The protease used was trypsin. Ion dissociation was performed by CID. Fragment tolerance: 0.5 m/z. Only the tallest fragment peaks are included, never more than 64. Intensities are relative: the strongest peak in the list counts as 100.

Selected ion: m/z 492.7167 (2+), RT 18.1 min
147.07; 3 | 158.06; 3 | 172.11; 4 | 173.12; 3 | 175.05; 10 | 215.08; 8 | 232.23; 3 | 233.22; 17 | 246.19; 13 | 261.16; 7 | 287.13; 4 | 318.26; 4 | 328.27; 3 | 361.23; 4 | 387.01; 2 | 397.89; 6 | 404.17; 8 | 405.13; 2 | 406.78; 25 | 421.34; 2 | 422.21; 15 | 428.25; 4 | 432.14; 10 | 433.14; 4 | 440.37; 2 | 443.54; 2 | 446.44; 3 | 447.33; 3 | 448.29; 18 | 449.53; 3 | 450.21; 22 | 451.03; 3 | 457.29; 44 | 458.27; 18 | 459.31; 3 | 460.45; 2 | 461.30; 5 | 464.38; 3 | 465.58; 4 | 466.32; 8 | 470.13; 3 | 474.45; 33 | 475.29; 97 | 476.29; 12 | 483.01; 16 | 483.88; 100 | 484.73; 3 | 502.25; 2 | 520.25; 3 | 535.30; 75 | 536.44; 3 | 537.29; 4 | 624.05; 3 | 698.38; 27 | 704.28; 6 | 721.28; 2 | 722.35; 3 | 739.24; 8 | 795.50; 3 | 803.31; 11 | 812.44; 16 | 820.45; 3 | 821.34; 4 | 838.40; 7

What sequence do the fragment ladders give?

The precursor at m/z 492.7167 with charge 2+ has a neutral mass of 983.419 Da.

Beginning at water plus a proton (19.018), read the y ions from the C-terminus:
y1 147.07: +128.05 = K/Q
y2 246.19: +99.12 = V
y3 361.23: +115.04 = D
y4 448.29: +87.06 = S
y5 535.30: +87.01 = S
y6 698.38: +163.08 = Y
y7 812.44: +114.06 = N
MH+ exceeds the last y ion by 171.99, corresponding to a gap that could be A + T, or D + G

The b series goes from the N-terminus, and its starting value is a proton (1.007):
b2 173.12: +172.11 = a gap that could be A + T, or D + G
b3 287.13: +114.01 = N
b4 450.21: +163.08 = Y
b5 537.29: +87.08 = S
b7 739.24: +201.95 = a gap that could be A + M, or C + V, or D + S, or T + T
b8 838.40: +99.16 = V
MH+ less water exceeds the last b ion by 128.02, corresponding to K/Q

So far the sequence reads [172.11 Da]NYSSDV(K/Q), with masses in place of the unread parts.

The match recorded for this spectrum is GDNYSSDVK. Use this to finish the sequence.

GD weighs 172.048, for the gap of 172.11.
Total: 983.420 Da calculated, 983.419 Da from the precursor.

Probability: 0.99
Labelled peaks: 483.88 is p-H2O++, 535.30 is y5, 698.38 is y6, 406.78 is y7++, 450.21 is b4, 448.29 is y4, 812.44 is y7, 422.21 is a4, 246.19 is y2, 432.14 is b4-H2O, 739.24 is b7, 838.40 is b8, 361.23 is y3, 821.34 is b8-NH3, 287.13 is b3, 537.29 is b5, 536.44 is y5 M+1, 173.12 is b2, 147.07 is y1, 520.25 is b5-NH3, 722.35 is b7-NH3, 820.45 is b8-H2O, 451.03 is b4 M+1, 721.28 is b7-H2O